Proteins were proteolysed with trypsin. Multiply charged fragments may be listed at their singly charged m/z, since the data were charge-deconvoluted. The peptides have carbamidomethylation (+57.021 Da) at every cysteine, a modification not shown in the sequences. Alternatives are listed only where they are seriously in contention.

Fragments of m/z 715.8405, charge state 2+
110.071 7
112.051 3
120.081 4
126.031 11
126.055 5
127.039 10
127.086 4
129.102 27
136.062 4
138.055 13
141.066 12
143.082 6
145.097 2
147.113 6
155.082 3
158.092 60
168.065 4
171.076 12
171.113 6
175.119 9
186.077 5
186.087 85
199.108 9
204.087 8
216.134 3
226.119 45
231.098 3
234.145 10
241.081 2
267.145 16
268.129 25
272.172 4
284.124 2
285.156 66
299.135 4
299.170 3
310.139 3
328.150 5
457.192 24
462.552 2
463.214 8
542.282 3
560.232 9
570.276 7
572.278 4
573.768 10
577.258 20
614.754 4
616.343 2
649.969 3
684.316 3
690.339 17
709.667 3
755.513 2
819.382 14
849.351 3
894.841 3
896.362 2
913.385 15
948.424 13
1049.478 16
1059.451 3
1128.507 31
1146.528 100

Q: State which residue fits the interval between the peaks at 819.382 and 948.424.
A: The interval measures 129.042 and matches glutamate (E), residue mass 129.043.

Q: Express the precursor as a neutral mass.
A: It comes to 1429.666 Da, via (m/z − 1.00728) × 2.

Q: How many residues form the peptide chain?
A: Number of residues: 13.

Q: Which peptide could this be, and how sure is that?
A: NAVPTEELNNDSK
Confidence: very strong

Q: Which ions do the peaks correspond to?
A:
129.102  y1-H2O
147.113  y1
158.092  a2
171.113  int. AV
186.087  b2
199.108  int. PT
216.134  y2-H2O
231.098  int. TE
234.145  y2
267.145  b3-H2O
268.129  b3-NH3
285.156  b3
310.139  int. PTE-H2O
328.150  int. PTE
457.192  int. PTEE
463.214  y4
560.232  y5-NH3
570.276  int. PTEEL
573.768  y10++
577.258  y5
684.316  int. PTEELN
690.339  y6
819.382  y7
948.424  y8
1049.478  y9
1128.507  y10-H2O
1146.528  y10

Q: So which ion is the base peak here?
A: m/z 1146.528, ion y10, the last 10 residues (PTEELNNDSK), charge 1+.